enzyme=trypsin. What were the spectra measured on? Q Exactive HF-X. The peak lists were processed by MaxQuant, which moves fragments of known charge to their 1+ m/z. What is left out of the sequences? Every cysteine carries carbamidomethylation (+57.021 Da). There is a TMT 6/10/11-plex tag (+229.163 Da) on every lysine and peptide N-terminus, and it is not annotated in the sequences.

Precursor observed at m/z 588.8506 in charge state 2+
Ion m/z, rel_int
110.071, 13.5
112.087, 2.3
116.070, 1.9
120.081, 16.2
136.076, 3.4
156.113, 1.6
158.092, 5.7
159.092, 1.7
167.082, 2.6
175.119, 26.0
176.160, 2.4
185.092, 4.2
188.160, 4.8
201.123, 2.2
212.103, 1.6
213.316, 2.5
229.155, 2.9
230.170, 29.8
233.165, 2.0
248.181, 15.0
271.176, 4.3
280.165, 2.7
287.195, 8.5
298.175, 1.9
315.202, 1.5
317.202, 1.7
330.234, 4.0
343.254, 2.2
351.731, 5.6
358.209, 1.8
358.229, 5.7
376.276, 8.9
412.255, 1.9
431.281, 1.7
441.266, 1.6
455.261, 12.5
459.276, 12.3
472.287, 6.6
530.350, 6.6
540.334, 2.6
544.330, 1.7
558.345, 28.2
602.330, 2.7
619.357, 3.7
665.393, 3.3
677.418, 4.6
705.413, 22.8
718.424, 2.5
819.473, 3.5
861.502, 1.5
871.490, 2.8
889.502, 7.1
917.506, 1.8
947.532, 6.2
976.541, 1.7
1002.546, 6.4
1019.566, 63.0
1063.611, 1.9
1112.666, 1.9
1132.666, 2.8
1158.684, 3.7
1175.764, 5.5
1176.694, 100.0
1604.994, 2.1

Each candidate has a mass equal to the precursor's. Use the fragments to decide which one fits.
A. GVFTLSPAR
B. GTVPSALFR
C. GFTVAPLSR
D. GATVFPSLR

GATVFPSLR, option D. Ion matches (b and y): 2 for A, 2 for B, 4 for C and 11 for D.

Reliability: 99%
Annotated peaks:
175.119: y1
472.287: y4
619.357: y5
718.424: y6
819.473: y7
287.195: b1
358.229: b2
459.276: b3
558.345: b4
705.413: b5
889.502: b7
158.092: y1-NH3
271.176: y2-NH3
358.209: y3-NH3
455.261: y4-NH3
602.330: y5-NH3
441.266: b3-H2O
540.334: b4-H2O
871.490: b7-H2O
330.234: a2
431.281: a3
530.350: a4
677.418: a5
861.502: a7
1176.694: parent
280.165: internal-PSL-H2O
298.175: internal-PSL
112.087: R-NH3 immonium
120.081: F immonium
230.170: whole tag